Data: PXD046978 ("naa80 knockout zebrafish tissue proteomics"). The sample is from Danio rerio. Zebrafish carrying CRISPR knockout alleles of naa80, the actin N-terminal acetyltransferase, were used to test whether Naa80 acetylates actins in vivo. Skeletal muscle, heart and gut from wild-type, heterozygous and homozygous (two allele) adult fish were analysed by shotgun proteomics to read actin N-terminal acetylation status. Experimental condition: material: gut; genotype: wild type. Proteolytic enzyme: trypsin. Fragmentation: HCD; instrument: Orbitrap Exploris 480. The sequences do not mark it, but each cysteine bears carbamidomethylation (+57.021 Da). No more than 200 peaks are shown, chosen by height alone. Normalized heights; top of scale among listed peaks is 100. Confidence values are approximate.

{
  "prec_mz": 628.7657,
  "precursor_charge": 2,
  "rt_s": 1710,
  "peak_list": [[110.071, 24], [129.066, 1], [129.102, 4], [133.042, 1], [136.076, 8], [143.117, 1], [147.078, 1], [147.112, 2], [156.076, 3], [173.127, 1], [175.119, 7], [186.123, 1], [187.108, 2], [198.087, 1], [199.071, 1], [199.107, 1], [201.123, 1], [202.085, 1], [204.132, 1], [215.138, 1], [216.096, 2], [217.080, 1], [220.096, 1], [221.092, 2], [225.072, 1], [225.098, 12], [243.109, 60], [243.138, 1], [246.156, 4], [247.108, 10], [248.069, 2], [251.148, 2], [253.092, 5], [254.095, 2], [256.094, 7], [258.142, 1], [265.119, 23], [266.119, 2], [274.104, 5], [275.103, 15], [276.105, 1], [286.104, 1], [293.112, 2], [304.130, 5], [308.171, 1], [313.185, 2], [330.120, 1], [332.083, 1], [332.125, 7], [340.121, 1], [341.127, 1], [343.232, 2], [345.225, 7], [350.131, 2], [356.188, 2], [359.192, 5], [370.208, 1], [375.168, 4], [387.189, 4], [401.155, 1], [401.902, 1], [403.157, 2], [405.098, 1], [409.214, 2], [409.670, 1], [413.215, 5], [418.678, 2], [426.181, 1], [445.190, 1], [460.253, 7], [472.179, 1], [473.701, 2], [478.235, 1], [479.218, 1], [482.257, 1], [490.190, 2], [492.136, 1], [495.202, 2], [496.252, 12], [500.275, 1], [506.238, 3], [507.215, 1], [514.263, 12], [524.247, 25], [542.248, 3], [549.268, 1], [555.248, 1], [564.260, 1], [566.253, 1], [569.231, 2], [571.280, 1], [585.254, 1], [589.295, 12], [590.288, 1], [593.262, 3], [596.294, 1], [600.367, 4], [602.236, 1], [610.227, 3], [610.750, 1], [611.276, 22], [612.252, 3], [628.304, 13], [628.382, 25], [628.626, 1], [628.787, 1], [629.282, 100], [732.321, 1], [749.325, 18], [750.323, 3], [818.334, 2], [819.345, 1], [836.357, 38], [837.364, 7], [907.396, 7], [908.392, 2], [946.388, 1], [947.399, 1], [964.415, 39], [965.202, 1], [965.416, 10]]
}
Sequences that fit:
  EYGASCEDVAR (confident, 99%)
Calculated monoisotopic mass: 1255.5139 Da
Intensity explained: 34%
From protein: Dihydrolipoyl dehydrogenase (dldh, Q803L1)
Position in protein: 470-480
Taxon: Danio rerio
Residues the ladder does not order: E1-Y2
Marked peaks:
129.066: GA internal
133.042: imm C(cam)
136.076: imm Y
175.119: y(1)
198.087: GAS-H2O internal
216.096: GAS internal
221.092: YG internal
246.156: y(2)
248.069: SC internal
265.119: a(2)
266.119: a(2) iso1
275.103: b(2)-H2O
276.105: b(2)-H2O iso1
293.112: b(2)
332.125: b(3)-H2O
345.225: y(3)
375.168: y(6)^2
418.678: y(7)^2
460.253: y(4)
473.701: y(9)-H2O^2
490.190: b(5)-H2O
571.280: y(5)-H2O
589.295: y(5)
749.325: y(6)
750.323: y(6) iso1
836.357: y(7)
837.364: y(7) iso1
907.396: y(8)
908.392: y(8) iso1
964.415: y(9)
965.416: y(9) iso1